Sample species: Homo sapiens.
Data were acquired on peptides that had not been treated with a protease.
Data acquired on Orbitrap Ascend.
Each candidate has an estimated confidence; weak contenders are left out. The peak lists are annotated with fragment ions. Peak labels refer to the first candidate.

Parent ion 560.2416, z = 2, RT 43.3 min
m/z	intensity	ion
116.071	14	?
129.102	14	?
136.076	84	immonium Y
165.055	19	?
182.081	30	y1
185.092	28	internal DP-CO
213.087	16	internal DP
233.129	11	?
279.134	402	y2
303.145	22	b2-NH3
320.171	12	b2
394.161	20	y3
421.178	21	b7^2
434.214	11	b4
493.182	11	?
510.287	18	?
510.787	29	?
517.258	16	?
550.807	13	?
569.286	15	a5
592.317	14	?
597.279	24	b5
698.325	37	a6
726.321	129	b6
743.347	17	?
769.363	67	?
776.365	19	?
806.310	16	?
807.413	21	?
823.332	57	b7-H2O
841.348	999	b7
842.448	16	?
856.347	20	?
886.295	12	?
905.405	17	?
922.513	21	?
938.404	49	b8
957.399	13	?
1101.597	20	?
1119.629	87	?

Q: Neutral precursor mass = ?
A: Take the m/z, subtract 1.00728, multiply what remains by 2, and you get 1118.469 Da.

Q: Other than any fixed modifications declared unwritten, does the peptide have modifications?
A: No, none.

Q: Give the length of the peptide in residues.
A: Residue count: 9.

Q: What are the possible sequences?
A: YRGGYEDPY - confident, 99%

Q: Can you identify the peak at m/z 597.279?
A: m/z 597.279: b5, the first 5 residues (YRGGY), charge 1+.

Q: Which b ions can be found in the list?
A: b2, b4, b5, b6, b7 and b8.